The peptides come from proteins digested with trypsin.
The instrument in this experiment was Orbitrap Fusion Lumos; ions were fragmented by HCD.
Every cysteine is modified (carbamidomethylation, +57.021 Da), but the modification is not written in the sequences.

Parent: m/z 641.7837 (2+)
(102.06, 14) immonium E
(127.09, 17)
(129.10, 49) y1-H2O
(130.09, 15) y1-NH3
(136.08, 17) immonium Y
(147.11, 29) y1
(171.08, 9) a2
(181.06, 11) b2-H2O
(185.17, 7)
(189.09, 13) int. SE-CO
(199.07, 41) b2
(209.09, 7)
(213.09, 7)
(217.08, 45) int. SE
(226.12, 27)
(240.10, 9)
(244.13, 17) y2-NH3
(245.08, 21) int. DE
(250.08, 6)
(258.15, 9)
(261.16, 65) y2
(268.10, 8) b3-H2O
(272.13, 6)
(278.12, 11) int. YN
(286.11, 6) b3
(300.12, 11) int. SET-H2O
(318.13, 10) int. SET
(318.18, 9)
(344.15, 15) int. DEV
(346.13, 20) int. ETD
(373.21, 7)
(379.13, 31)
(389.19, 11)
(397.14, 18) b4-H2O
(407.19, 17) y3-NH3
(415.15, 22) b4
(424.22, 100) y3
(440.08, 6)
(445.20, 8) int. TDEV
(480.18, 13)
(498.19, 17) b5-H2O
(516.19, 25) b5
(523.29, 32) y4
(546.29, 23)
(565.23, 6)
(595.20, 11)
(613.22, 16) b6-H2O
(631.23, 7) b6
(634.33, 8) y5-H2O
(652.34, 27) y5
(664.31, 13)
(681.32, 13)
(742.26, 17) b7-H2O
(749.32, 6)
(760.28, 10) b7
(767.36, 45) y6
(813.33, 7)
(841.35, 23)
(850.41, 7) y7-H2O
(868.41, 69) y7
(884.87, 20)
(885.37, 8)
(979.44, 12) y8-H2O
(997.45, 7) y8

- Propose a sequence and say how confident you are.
  1) (pyro)-QSSETDEVYNK: 0.99

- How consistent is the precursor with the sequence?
  Since the calculated m/z is 641.7753, the error works out to +13.1 ppm.